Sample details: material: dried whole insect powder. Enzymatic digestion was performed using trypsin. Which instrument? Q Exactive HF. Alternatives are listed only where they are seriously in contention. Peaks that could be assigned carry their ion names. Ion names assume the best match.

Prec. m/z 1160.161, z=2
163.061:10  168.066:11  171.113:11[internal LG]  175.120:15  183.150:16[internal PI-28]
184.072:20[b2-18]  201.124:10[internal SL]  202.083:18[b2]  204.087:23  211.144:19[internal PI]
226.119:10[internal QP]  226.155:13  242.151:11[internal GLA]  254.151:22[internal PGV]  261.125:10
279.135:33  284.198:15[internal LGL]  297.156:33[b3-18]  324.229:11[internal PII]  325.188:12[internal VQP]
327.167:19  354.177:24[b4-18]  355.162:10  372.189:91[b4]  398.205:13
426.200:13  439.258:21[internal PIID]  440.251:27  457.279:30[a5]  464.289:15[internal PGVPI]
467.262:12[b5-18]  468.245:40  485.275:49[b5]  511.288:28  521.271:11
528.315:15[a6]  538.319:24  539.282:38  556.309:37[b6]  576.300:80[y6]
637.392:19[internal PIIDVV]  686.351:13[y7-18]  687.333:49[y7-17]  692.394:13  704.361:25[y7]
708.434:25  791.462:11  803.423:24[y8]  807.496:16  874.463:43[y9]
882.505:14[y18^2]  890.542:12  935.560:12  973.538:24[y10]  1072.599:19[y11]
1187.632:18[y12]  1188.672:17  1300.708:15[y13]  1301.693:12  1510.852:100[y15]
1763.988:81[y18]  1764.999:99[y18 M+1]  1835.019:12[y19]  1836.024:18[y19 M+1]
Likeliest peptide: (cam)-GSLGLAPGVPIIDVVAVQPSGTSK
Certainty: 0.65